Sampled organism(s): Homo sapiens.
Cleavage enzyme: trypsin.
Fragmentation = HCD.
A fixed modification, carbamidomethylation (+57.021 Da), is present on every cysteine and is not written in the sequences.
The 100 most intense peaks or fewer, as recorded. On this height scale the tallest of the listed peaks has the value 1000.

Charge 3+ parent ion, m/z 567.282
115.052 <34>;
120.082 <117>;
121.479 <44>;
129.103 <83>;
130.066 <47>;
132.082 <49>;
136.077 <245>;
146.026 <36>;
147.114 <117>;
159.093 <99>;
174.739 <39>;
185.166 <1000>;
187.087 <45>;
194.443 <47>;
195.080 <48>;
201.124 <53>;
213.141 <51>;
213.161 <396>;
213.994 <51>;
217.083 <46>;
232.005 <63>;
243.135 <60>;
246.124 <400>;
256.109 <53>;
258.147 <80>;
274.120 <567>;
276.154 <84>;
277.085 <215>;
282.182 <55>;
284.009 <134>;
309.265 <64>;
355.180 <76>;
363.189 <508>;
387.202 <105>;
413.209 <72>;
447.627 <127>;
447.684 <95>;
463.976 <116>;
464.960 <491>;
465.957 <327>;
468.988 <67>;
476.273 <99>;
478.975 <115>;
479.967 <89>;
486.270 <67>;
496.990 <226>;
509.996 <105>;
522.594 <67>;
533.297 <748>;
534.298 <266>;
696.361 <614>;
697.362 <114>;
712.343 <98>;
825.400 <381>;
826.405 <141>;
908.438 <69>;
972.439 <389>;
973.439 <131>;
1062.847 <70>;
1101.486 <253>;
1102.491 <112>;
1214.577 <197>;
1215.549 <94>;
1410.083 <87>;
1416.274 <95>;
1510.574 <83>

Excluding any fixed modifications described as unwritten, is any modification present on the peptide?
Yes. Reportable: oxidation on M7.

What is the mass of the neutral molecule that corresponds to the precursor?
1698.824 Da, the result of (m/z minus 1.00728) times 3.

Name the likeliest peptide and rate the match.
  IVSWLEM[Oxidation]EYGLSEK (99%)

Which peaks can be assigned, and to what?
  129.103 y1-18
  130.066 y2-17(2+)
  136.077 immonium Y
  147.114 y1
  159.093 immonium W
  185.166 a2
  201.124 int(LS)
  213.161 b2
  217.083 int(SE)
  243.135 int(LE)
  246.124 int(SW-28)
  256.109 int(SW-18)
  258.147 y2-18
  274.120 int(SW)
  276.154 y2
  277.085 int(EM[Oxidation])
  282.182 b3-18
  363.189 y3
  387.202 int(SWL)
  413.209 y7(2+)
  476.273 y4
  486.270 b4
  533.297 y5
  534.298 y5 M+1
  696.361 y6
  697.362 y6 M+1
  825.400 y7
  826.405 y7 M+1
  908.438 y8-64
  972.439 y8
  973.439 y8 M+1
  1101.486 y9
  1102.491 y9 M+1
  1214.577 y10

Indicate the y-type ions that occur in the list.
y1, y2, y3, y4, y5, y6, y7, y8, y9 and y10.

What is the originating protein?
Peptidyl-prolyl cis-trans isomerase FKBP5 (FKBP5, Q13451), residues 294 to 307.

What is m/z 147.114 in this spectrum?
The ion y1 accounts for m/z 147.114: the last residue (K), charge 1+.